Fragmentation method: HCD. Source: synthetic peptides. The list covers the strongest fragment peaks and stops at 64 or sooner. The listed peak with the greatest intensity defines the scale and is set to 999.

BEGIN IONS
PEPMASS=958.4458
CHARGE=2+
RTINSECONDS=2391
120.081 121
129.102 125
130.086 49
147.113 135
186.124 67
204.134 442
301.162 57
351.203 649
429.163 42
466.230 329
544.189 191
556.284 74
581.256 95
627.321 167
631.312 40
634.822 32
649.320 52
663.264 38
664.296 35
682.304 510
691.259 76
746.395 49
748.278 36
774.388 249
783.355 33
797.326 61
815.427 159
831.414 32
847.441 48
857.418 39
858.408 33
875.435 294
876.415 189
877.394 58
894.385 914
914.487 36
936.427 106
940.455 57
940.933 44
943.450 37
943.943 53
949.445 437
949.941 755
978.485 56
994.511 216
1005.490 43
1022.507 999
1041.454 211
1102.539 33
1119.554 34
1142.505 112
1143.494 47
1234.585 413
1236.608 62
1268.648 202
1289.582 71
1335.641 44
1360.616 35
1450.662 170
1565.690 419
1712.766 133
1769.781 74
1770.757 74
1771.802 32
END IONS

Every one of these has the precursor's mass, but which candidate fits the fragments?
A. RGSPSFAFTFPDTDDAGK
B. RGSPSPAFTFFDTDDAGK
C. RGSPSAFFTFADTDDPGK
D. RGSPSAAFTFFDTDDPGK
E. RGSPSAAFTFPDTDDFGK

E fits best.

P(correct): 99%
Peak labels:
ion	m/z
y1 +K	147.11
y2 +G	204.13
y3 +F	351.20
y4 +D	466.23
y5 +D	581.26
y6 +T	682.30
y7 +D	797.33
y8 +P	894.39
y9 +F	1041.45
y10 +T	1142.51
y12 +AF	1360.62
b3 +RGS	301.16
b6 +PSA	556.28
b7 +A	627.32
b8 +F	774.39
b9 +T	875.44
b10 +F	1022.51
b11 +P	1119.55
b12 +D	1234.59
b13 +T	1335.64
b14 +D	1450.66
b15 +D	1565.69
b15++	783.36
b16 +F	1712.77
b17 +G	1769.78
y1-H2O	129.10
y1-NH3	130.09
y2-H2O	186.12
y6-H2O	664.30
b9-NH3	858.41
b11-NH3	1102.54
a8	746.40
a9	847.44
a10	994.51
precursor-H2O++	949.45
precursor-NH3++	949.94
int. PDTD	429.16
int. PDTDD	544.19
int. PDTDDF	691.26
imm F	120.08